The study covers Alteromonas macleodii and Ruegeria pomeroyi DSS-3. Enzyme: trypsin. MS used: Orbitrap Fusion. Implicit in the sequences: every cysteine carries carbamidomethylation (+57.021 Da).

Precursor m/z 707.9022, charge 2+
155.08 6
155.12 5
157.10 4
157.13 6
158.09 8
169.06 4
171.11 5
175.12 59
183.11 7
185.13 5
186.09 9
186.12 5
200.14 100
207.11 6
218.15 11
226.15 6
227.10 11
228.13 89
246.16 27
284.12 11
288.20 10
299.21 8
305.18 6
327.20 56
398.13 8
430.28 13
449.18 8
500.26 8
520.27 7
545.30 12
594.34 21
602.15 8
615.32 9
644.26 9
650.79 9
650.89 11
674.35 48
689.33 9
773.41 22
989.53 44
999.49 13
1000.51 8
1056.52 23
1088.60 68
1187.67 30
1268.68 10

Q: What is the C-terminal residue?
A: Lysine, written K.

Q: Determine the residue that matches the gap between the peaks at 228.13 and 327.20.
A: The gap is 99.07, which matches valine (V), residue mass 99.07.

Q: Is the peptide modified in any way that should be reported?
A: Nope.

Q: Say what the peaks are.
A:
mz,ion
218.15,y2
305.18,y3
520.27,y6
989.53,y10
1088.60,y11
1187.67,y12
594.34,y12++
650.89,y13++
228.13,b2
327.20,b3
1268.68,b13
200.14,a2
299.21,a3
157.13,int(AL-CO)
171.11,int(VA)
185.13,int(AL)

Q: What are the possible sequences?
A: NLVVALREGSASAK
How sure: very strong, 99%
Likely also present: EGGDGPEVEDALAR (2+), giving y1 175.12, y2 246.16, y4 430.28, y5 545.30, y6 674.35, y7 773.41, y10 1056.52